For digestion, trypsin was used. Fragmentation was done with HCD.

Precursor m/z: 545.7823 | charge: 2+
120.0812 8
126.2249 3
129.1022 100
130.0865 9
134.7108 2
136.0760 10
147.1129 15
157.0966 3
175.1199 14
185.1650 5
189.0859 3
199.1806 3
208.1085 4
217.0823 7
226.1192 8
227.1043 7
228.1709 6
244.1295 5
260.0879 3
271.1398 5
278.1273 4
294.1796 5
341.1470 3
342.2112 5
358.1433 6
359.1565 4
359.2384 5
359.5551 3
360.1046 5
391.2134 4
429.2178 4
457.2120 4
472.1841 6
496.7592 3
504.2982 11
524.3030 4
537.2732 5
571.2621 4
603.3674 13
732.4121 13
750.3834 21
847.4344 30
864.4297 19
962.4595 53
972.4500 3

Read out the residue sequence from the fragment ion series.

With a charge of 2+, the precursor at m/z 545.7823 amounts to 1089.550 Da as a neutral molecule.

y ions read from the C-terminal end; the starting point is water plus a proton (19.018):
y1 175.1199: +156.1021 = R
y2 278.1273: +103.0074 = C
y3 391.2134: +113.0861 = L/I
y4 504.2982: +113.0848 = L/I
y5 603.3674: +99.0692 = V
y6 732.4121: +129.0447 = E
y7 847.4344: +115.0223 = D
y8 962.4595: +115.0251 = D
Step from the last y ion to MH+: 128.10 = K

b ions read from the N-terminal end; the starting point is a proton (1.007):
b2 244.1295: +243.1222 = a gap consistent with D + K, or R + S
b3 359.1565: +115.0270 = D

The matching peptide is KDDEVLICR; 1089.549 Da is its calculated mass. Caveat: nothing in these steps tells L from I.

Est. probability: 99%
Interpreted peaks:
ion	m/z
y_1	175.1199
b_2-H2O	226.1192
b_2-NH3	227.1043
b_2	244.1295
y_2	278.1273
b_3-H2O	341.1470
b_3	359.1565
internal-DDE	360.1046
y_3	391.2134
y_4	504.2982
precursor-NH3²⁺	537.2732
y_5	603.3674
y_6	732.4121
y_7	847.4344
y_8	962.4595